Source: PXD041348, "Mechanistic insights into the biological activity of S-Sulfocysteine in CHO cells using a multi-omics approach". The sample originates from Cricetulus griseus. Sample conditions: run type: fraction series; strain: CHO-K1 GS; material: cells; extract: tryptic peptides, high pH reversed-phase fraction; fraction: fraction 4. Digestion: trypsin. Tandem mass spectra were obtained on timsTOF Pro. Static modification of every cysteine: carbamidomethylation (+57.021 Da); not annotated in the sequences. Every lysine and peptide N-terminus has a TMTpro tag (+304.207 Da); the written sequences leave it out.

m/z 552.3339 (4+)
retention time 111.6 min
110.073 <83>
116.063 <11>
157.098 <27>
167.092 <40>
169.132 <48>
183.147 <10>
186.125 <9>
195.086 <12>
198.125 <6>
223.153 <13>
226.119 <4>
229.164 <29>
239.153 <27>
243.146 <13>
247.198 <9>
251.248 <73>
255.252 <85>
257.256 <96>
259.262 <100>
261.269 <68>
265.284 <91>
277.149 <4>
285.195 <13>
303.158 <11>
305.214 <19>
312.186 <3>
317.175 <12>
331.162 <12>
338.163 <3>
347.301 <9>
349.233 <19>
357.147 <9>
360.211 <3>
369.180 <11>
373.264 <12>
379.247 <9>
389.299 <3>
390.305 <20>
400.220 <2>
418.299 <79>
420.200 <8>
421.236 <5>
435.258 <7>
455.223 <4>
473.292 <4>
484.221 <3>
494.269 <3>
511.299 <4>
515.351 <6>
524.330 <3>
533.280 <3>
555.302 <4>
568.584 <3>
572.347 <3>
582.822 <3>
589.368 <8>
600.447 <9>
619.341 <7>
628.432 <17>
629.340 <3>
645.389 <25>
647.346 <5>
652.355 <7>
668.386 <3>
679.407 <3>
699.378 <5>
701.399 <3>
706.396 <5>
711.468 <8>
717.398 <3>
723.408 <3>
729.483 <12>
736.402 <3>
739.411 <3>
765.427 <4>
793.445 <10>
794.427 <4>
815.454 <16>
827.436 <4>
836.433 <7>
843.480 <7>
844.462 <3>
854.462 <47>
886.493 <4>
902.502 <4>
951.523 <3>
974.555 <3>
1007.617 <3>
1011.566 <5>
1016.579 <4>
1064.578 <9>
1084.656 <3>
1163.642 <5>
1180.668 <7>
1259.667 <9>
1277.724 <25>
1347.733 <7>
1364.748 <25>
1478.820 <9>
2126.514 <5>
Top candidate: LPLTISPVARPQGHIFR
Confidence in the match: 99%
Also possible: none found
Modified residues: only the fixed ones | Chemical formula: C96[13C]7H169N27[15N]2O24 | Theoretical neutral mass: 2205.3071 Da | Error: -0.3 ppm | Explained intensity: 26% | Source protein: Tubulin tyrosine ligase-like family, member 12 (Ttll12, G3HXU0) | Residues: 301-317 | Taxon: Cricetulus griseus | Residues the ladder does not order: V8-R10, P11-Q12, G13-R17
Fragment ions: imm H (110.073), intact tag (305.214), a1 (390.305), b1 (418.299), internal PQGH (420.200), b2 (515.351), internal PQGHI (533.280), y4-NH3 (555.302), a3 (600.447), b3 (628.432), y5 (629.340), b4-H2O (711.468), b4 (729.483), y13^2 (739.411), y7 (854.462), y16-NH3^2 (886.493), y9-NH3 (1064.578), y10-NH3 (1163.642), y10 (1180.668), y11 (1277.724), y12-NH3 (1347.733), y12 (1364.748)